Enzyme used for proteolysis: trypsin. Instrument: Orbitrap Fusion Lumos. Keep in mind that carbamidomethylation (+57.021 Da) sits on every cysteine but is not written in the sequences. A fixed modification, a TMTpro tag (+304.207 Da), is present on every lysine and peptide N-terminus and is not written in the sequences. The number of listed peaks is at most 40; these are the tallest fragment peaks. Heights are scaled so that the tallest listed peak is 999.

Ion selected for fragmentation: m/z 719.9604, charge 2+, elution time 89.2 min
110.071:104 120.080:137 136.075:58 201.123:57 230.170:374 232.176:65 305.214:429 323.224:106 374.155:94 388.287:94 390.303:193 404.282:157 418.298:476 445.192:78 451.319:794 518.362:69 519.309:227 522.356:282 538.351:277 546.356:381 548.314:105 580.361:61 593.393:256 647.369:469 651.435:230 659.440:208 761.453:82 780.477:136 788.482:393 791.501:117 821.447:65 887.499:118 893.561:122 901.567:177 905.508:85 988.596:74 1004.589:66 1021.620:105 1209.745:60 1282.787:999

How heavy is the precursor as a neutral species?
1437.906 Da; that is (m/z − 1.00728) times 2.

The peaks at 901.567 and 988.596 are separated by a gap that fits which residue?
Subtraction gives 87.029, which matches the residue mass of serine (S) (87.032).

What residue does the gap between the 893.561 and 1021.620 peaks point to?
The spacing of 128.059 matches glutamine (Q), whose residue mass is 128.059.

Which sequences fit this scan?
LQLELSK
Certainty: firm

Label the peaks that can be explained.
201.123 -> int(LS), 305.214 -> cleaved tag, 390.303 -> a(1), 418.298 -> b(1), 451.319 -> y(1), 518.362 -> a(2), 538.351 -> y(2), 546.356 -> b(2), 651.435 -> y(3), 659.440 -> b(3), 780.477 -> y(4), 788.482 -> b(4), 893.561 -> y(5), 901.567 -> b(5), 988.596 -> b(6), 1004.589 -> y(6)-NH3, 1021.620 -> y(6)